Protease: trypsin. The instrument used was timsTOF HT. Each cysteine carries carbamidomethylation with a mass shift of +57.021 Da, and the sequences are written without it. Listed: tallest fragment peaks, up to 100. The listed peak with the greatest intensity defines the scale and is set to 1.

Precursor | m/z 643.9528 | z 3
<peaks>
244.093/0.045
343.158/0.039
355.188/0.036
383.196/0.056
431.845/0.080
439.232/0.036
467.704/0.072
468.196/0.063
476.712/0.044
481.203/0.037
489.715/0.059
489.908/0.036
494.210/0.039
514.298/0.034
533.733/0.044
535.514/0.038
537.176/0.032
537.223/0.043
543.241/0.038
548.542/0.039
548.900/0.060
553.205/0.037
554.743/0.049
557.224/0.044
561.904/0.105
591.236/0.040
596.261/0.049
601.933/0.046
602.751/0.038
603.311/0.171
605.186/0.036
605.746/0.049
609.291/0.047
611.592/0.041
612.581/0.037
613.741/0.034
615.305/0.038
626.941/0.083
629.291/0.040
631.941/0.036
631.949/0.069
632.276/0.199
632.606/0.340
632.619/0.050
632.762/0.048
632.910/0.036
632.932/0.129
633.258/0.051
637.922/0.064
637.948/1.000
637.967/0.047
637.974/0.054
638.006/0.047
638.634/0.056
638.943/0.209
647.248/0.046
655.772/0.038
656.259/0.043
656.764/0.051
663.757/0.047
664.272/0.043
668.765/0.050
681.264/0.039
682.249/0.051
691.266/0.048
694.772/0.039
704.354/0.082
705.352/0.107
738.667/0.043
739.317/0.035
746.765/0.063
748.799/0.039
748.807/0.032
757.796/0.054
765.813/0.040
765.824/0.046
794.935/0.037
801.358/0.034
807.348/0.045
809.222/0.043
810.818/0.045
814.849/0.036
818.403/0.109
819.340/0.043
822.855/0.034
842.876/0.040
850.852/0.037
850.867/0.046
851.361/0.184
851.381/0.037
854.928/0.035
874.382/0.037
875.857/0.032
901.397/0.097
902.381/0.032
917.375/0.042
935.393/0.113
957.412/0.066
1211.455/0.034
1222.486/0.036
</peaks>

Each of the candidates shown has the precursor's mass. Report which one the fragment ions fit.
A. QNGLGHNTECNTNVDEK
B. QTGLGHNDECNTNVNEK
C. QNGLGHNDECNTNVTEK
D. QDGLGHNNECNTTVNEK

Answer B: QTGLGHNDECNTNVNEK. Matched ions (b and y): 3 for A, 12 for B, 1 for C and 2 for D.

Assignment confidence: 0.99
Fragment matches:
ion	m/z
y5	603.311
y6	704.354
y7	818.403
y8(2+)	489.715
y10	1222.486
y11(2+)	668.765
y13(2+)	765.813
y15(2+)	850.867
y16(2+)	901.397
b9(2+)	476.712
b11(2+)	613.741
b12(2+)	664.272
y8-17(2+)	481.203
y10-18(2+)	602.751
b4-17	383.196
b5-18	439.232
b9-17	935.393
b9-18(2+)	467.704
b9-17(2+)	468.196
b15-17(2+)	819.340
precursor-18(3+)	637.948
internal VNE	343.158